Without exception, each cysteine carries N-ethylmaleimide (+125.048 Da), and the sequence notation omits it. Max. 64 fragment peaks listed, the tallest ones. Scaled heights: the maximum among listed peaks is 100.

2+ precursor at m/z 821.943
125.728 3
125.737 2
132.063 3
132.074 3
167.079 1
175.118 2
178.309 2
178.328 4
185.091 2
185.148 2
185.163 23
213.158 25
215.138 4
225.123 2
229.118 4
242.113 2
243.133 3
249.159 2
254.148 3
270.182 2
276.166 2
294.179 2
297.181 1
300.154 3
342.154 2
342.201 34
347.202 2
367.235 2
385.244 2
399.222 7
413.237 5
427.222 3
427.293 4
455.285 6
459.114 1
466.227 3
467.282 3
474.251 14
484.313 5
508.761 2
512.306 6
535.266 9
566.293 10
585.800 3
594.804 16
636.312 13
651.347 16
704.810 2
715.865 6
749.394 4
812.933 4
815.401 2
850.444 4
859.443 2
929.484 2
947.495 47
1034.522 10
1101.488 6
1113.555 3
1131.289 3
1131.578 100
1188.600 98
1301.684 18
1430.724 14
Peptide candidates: {"LVELGPSPTLTGMATR": 0.99}
PTMs: none
Monoisotopic mass: 1641.8760 Da
Intensity explained: 90%
Backbone bonds with an ion: 13 of 15
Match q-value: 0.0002
Observed mass: 1641.871 Da
Matched peaks: y1 = 175.118, y2 = 276.166, y3 = 347.202, y5 = 535.266, y6 = 636.312, y7 = 749.394, y8 = 850.444, y9 = 947.495, y9²⁺ = 474.251, y10 = 1034.522, y11 = 1131.578, y11²⁺ = 566.293, y12 = 1188.600, y12²⁺ = 594.804, y13 = 1301.684, y13²⁺ = 651.347, y14 = 1430.724, y14²⁺ = 715.865, b2 = 213.158, b3 = 342.201, b4 = 455.285, b5 = 512.306, y9-H2O = 929.484, y10-H2O²⁺ = 508.761, y12-H2O²⁺ = 585.800, a2 = 185.163, a4 = 427.293, a5 = 484.313, prec-H2O²⁺ = 812.933, int. PS-H2O = 167.079, int. PS = 185.091, int. TL = 215.138, int. EL-H2O = 225.123, int. VE = 229.118, int. GPS = 242.113, int. EL = 243.133, int. ELG = 300.154, int. VELG = 399.222, int. PTLT = 413.237

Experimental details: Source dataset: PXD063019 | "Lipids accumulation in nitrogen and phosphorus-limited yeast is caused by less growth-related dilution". Species in the dataset: Yarrowia lipolytica and Rhodotorula toruloides. Conditions of this sample: strain: IFO0880; material: cells; method: label-free data-dependent acquisition, Orbitrap Fusion Lumos. Digestion was done with trypsin. Fragmented using HCD.